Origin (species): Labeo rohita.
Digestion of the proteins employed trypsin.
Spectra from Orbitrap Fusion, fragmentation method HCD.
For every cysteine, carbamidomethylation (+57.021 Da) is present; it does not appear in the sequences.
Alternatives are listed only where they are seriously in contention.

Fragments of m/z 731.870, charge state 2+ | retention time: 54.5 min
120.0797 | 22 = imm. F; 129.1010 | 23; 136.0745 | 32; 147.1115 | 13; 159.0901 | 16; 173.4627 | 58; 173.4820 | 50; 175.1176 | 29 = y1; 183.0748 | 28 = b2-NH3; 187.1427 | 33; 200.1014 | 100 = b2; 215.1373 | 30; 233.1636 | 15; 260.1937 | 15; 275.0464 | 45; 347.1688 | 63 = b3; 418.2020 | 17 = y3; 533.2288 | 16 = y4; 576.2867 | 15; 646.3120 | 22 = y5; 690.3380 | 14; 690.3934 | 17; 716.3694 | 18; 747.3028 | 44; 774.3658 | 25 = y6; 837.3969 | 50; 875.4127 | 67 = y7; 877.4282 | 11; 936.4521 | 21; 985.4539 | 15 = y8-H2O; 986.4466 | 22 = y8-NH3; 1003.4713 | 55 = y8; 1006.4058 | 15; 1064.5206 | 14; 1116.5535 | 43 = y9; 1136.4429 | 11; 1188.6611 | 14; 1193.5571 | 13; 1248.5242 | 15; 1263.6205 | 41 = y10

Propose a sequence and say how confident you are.
AQFLQTQLDNER
Confidence: very high, 99%

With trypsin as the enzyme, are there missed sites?
None.

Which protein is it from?
Tropomyosin alpha-4 chain (H4Q32_004604, A0ABQ8MYT8), residues 97 to 108.

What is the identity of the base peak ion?
The peak at m/z 200.1014 is b2: the first 2 residues (AQ), charge 1+.

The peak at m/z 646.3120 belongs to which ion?
The ion y5 gives the peak at m/z 646.3120; it corresponds to the last 5 residues (LDNER), charge 1+.